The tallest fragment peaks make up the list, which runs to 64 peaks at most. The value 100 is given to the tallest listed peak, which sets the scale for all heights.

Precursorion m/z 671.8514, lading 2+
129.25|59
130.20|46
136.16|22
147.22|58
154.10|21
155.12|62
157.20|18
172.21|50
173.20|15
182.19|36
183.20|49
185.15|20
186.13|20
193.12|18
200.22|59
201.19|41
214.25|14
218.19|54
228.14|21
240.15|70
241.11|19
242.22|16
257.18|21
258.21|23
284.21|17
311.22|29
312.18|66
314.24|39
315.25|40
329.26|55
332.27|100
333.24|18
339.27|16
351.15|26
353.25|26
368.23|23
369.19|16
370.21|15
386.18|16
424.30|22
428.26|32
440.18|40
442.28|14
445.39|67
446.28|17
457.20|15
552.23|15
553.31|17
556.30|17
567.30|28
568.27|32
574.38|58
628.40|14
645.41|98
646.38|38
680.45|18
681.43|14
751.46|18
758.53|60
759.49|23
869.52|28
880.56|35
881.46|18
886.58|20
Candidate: QAEQQLAEINAK
Confidence: near certain
Mods: none
Chemical formula: C56H95N17O21
Cleavages seen: 10 of 11
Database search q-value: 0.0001
Source protein: Myosin heavy chain, non-muscle isoform X1 (412092, A0A7M7GY82)
Taxon: Apis mellifera
Precursor neutral mass: 1341.688 Da
Residues the ladder does not order: Q1-A2
Interpreted peaks: {"129.25": "y1-H2O", "147.22": "y1", "172.21": "a2", "182.19": "b2-H2O", "183.20": "b2-NH3", "200.22": "b2", "218.19": "y2", "311.22": "b3-H2O", "312.18": "b3-NH3", "314.24": "y3-H2O", "329.26": "b3", "332.27": "y3", "445.39": "y4", "446.28": "y4 isotope", "457.20": "b4", "567.30": "b5-H2O", "568.27": "b5-NH3", "574.38": "y5", "628.40": "y6-NH3", "645.41": "y6", "646.38": "y6 isotope", "680.45": "b6-H2O", "751.46": "b7-H2O", "758.53": "y7", "759.49": "y7 isotope", "869.52": "y8-NH3", "886.58": "y8"}

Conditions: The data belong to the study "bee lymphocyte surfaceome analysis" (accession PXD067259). Sample species: Apis mellifera. Sample conditions: material: hemocytes; extract: cell-surface tryptic shaving peptides. Protease for the digest: trypsin. Acquisition details: instrument Orbitrap Exploris 240, fragmentation HCD. Fragment masses are of low resolution, good to about 0.5 m/z.